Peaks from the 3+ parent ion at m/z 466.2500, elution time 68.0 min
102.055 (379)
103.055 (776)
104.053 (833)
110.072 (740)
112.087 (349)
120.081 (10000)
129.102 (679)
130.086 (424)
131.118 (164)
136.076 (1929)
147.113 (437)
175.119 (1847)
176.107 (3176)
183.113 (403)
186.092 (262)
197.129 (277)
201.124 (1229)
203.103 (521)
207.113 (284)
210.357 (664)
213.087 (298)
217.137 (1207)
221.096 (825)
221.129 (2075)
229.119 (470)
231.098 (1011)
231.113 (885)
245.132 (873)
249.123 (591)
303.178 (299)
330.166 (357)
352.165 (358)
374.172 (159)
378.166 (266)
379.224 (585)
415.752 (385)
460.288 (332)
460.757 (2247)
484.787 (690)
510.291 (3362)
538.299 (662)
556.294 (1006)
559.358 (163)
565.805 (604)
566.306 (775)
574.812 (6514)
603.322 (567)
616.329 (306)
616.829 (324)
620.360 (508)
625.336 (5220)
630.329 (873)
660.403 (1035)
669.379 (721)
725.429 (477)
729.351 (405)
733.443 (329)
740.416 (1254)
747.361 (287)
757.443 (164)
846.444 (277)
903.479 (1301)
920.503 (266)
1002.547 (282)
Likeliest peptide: FTEVYAINRQR 0.99
Modifications: none
Chemical formula: C62H97N19O18
Matched intensity: 71%
Taxon: Homo sapiens
Observed mass: 1395.728 Da
Order not fixed by the main ion series: A6-R9
Marked peaks:
102.055 (379) [immonium E]
103.055 (776) [?]
104.053 (833) [?]
110.072 (740) [?]
112.087 (349) [immonium R-NH3]
120.081 (10000) [immonium F]
129.102 (679) [?]
130.086 (424) [?]
131.118 (164) [?]
136.076 (1929) [immonium Y]
147.113 (437) [?]
175.119 (1847) [y1]
176.107 (3176) [?]
183.113 (403) [?]
186.092 (262) [?]
197.129 (277) [?]
201.124 (1229) [internal EV-CO]
203.103 (521) [internal TE-CO]
207.113 (284) [?]
210.357 (664) [?]
213.087 (298) [internal TE-H2O]
217.137 (1207) [?]
221.096 (825) [?]
221.129 (2075) [a2]
229.119 (470) [internal EV]
231.098 (1011) [internal TE]
231.113 (885) [b2-H2O]
245.132 (873) [?]
249.123 (591) [b2]
303.178 (299) [y2]
330.166 (357) [internal TEV]
352.165 (358) [?]
374.172 (159) [?]
378.166 (266) [b3]
379.224 (585) [y6^2+]
415.752 (385) [?]
460.288 (332) [?]
460.757 (2247) [y7^2+]
484.787 (690) [?]
510.291 (3362) [y8^2+]
538.299 (662) [?]
556.294 (1006) [y4-NH3]
559.358 (163) [?]
565.805 (604) [y9-H2O^2+]
566.306 (775) [y9-H2O^2+ 13C]
574.812 (6514) [y9^2+]
603.322 (567) [?]
616.329 (306) [y10-H2O^2+]
616.829 (324) [y10-H2O^2+ 13C]
620.360 (508) [?]
625.336 (5220) [y10^2+]
630.329 (873) [?]
660.403 (1035) [?]
669.379 (721) [y5-NH3]
725.429 (477) [?]
729.351 (405) [?]
733.443 (329) [?]
740.416 (1254) [y6-NH3]
747.361 (287) [?]
757.443 (164) [y6]
846.444 (277) [?]
903.479 (1301) [y7-NH3]
920.503 (266) [y7]
1002.547 (282) [y8-NH3]

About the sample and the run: Origin (species): Homo sapiens. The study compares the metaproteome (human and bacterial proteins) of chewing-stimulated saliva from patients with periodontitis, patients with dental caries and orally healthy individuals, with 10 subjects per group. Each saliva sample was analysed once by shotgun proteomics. The protease here was trypsin. MS/MS fragmentation: HCD.